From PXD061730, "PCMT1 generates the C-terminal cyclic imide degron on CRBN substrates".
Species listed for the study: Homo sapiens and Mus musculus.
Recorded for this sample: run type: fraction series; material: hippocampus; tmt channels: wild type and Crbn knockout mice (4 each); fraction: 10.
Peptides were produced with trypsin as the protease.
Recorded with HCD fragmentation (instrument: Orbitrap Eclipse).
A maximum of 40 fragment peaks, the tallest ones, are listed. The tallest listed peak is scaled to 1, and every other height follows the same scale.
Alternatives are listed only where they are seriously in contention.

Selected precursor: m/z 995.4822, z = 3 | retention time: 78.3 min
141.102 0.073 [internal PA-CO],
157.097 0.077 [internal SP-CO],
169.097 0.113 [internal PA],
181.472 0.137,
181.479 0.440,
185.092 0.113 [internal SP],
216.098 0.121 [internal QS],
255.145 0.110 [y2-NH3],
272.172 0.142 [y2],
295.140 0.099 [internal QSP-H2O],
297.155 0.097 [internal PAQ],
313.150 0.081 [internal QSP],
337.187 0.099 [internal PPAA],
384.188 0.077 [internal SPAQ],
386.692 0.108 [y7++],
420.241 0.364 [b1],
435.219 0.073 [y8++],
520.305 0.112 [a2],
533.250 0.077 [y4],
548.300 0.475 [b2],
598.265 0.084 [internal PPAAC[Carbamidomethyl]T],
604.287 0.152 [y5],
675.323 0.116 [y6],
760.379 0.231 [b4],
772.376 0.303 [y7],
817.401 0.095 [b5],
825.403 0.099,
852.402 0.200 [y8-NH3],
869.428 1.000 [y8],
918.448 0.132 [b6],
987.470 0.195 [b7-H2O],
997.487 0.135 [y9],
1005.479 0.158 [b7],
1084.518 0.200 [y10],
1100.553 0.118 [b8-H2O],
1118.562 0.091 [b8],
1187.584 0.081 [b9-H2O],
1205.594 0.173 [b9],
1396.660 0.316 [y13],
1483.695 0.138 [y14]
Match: [TMTpro]-DQPDGTSLSPAQSPSQSQPPAAC[Carbamidomethyl]TPR
Probability: 0.99
Runners-up: none found
Molecular formula: C117[13C]7H199N35[15N]2O46S
Calculated monoisotopic mass: 2983.4266 Da
Explained intensity: 90%
Backbone bonds with an ion: 18 of 25
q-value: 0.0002
Neutral mass: 2983.425 Da
Order taken from the database: P3-D4, P10-Q12, P14-Q16, C23-T24, P25-R26